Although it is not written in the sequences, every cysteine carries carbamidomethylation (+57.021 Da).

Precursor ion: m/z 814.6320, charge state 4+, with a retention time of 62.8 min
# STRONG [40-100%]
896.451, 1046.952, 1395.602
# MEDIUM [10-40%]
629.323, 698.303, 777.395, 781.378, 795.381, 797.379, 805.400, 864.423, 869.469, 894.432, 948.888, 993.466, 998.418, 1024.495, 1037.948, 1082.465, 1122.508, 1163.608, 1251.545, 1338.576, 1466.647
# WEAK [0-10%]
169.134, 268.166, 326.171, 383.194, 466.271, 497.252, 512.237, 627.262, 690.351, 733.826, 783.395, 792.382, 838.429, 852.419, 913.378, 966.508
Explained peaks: 268.166 -> internal PVA | 326.171 -> internal PEV | 383.194 -> internal PVAD | 466.271 -> y4 | 497.252 -> b9²⁺ | 512.237 -> internal PVADE | 627.262 -> internal PVADED | 690.351 -> y6 | 698.303 -> y13²⁺ | 733.826 -> y14²⁺ | 777.395 -> y7 | 797.379 -> b7 | 864.423 -> y8 | 896.451 -> b8 | 913.378 -> y17²⁺ | 948.888 -> y18²⁺ | 993.466 -> y9 | 998.418 -> y19²⁺ | 1037.948 -> y20-H2O²⁺ | 1046.952 -> y20²⁺ | 1082.465 -> y21²⁺ | 1122.508 -> y10 | 1163.608 -> b11 | 1251.545 -> y11 | 1338.576 -> y12 | 1395.602 -> y13 | 1466.647 -> y14
Peptide matches:
#1 NAEQKPEVPVAPVADEDAGSEEESSSHYGVK (firm, 99%)
Monoisotopic mass: 3254.4851 Da; Error: +4.2 ppm; Intensity explained: 80%; Bond coverage: 18 of 30; Species: Toxoplasma gondii; Measured neutral mass: 3254.499 Da; Stretches of unproven order: N1-E7, D15-D17, S26-H27, Y28-K31

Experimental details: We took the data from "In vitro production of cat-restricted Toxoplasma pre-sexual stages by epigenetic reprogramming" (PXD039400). The study covers Homo sapiens and Toxoplasma gondii RH. Recorded for this sample: strain: RH AP2XII-1 mAID / AP2XI-2 mAID; material: infected human foreskin fibroblast cells; genotype: AP2XII-1 and AP2XI-2 conditional double knockdown (auxin-inducible degron); treatment: indole-3-acetic acid (AP2 depletion); time: 48 h; medium: DMEM with 10% fetal bovine serum. Protein digestion was performed with trypsin. Acquired on Q Exactive HF.